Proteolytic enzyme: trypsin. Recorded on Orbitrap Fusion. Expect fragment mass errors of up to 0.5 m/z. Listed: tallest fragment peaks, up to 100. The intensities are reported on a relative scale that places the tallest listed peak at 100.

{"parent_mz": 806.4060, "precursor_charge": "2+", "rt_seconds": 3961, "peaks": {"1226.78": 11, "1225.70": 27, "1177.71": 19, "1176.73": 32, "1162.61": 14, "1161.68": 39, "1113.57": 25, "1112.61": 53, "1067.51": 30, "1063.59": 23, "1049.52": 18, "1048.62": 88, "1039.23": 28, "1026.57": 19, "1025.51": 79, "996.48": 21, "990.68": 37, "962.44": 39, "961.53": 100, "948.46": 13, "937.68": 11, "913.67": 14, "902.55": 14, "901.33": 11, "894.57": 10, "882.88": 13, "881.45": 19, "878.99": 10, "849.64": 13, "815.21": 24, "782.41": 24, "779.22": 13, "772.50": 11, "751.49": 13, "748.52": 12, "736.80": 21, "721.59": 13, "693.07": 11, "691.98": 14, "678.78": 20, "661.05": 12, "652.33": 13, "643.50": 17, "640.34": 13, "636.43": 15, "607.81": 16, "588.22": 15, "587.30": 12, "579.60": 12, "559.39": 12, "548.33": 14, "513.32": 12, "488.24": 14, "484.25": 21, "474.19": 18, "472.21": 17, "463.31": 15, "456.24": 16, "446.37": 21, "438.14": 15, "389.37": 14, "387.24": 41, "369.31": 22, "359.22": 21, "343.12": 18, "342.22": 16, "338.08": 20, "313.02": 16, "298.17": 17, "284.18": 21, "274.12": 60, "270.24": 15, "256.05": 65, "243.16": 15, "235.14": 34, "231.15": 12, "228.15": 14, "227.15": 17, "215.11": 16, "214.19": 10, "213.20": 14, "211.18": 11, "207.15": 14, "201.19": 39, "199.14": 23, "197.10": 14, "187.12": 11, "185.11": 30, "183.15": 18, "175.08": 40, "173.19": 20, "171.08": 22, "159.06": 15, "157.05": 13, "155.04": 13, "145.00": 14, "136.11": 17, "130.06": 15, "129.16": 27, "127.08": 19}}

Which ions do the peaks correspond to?
y(1) +R: 175.08
y(6): 652.33
y(9) +PLY: 1025.51
y(9)^2: 513.32
y(10) +S: 1112.61
y(11) +L: 1225.70
b(2) +GS: 145.00
b(3) +E: 274.12
b(4) +I: 387.24
b(6) +LS: 587.30
b(2)-H2O: 127.08
b(3)-H2O: 256.05
a(4): 359.22
a(6): 559.39
immonium Y: 136.11
y(9) isotope: 1026.57
y(10) isotope: 1113.57
y(11) isotope: 1226.78

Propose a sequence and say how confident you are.
GSEILSPLYTAM[+15.9949]GTR
Confidence in the match: 0.99

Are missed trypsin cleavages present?
Missed cleavages: none.

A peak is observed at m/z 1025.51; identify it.
m/z 1025.51 represents y(9), namely the last 9 residues (PLYTAMGTR), charge 1+.

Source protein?
Uncharacterized protein (MSMEG_4688, A0R1B1), residues 78 to 92.